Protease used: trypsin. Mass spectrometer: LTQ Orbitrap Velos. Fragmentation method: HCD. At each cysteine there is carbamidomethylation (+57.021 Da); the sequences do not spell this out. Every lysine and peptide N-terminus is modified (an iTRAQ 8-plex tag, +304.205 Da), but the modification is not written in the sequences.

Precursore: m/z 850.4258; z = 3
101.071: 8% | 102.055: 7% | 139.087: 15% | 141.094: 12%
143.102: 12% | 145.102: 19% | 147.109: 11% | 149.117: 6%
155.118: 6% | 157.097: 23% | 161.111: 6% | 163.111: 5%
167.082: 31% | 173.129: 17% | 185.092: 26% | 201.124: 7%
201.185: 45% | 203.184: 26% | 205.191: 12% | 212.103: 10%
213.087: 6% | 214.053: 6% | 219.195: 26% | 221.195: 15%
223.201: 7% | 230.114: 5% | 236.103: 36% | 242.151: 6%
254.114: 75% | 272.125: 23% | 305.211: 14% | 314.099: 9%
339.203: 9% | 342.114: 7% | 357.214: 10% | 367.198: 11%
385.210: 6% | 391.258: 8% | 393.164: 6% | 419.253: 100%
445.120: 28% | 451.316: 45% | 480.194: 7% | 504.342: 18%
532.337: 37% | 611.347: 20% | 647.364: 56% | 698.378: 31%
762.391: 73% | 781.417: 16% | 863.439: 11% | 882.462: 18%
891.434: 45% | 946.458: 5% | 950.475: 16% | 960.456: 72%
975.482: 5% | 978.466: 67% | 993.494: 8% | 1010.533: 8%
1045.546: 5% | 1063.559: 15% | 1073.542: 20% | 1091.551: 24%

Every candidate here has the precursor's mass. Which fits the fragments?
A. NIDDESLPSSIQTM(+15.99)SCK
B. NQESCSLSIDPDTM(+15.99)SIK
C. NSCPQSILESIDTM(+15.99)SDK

Select A (NIDDESLPSSIQTM(+15.99)SCK).

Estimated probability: 99%
Explained peaks:
101.07 → imm. Q
102.06 → imm. E
157.10 → internal-PS-CO
167.08 → internal-PS-H2O
173.13 → internal-SL-CO
185.09 → internal-PS
201.12 → internal-SL
212.10 → internal-QT-H2O
230.11 → internal-QT
242.15 → internal-IQ
254.11 → internal-PSS-H2O
272.13 → internal-PSS
305.21 → cleaved tag
385.21 → internal-SLPS
391.26 → a1
419.25 → b1
451.32 → y1
504.34 → a2
532.34 → b2
611.35 → y2
647.36 → b3
698.38 → y3
762.39 → b4
781.42 → y4-CH4SO
863.44 → a5
882.46 → y5-CH4SO
891.43 → b5
946.46 → y5
950.48 → a6
960.46 → b6-H2O
978.47 → b6
1010.53 → y6-CH4SO
1063.56 → a7
1073.54 → b7-H2O
1091.55 → b7